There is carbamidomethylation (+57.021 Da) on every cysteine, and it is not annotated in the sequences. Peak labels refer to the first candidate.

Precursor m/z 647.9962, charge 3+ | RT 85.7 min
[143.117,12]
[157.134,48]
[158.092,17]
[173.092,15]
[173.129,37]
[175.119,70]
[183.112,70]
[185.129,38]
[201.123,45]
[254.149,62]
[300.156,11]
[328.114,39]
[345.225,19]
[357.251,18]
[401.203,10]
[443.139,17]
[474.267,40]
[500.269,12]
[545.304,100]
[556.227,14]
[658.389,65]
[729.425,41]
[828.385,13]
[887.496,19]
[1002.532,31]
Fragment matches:
157.134 int(AI-CO)
158.092 y1-NH3
173.092 int(TA)
173.129 a2
175.119 y1
183.112 b2-H2O
185.129 int(AI)
201.123 b2
254.149 b3-H2O
300.156 int(AID)
328.114 int(DPD)
345.225 y3
401.203 int(TAID)
443.139 int(DPDD)
474.267 y4
500.269 b5
545.304 y5
556.227 int(PDDLD)
658.389 y6
729.425 y7
887.496 y9
Proposed peptide: VTAIDPDDLDGTAIAEAVR
Estimated confidence: 0.99
Mods: none; Molecular formula: C82H136N22O32; Share of listed intensity explained: 91%; Bond coverage: 9 of 18; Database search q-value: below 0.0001; Order not shown by the fragments: V1-T2, A3-D5, P6-D10, G11-T12, A17-V18

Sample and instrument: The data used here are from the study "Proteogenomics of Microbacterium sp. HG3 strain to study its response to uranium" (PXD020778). The sample originates from Microbacterium sp. Recorded for this sample: strain: HG3. The peptides result from digestion with trypsin. Which instrument? Q Exactive HF.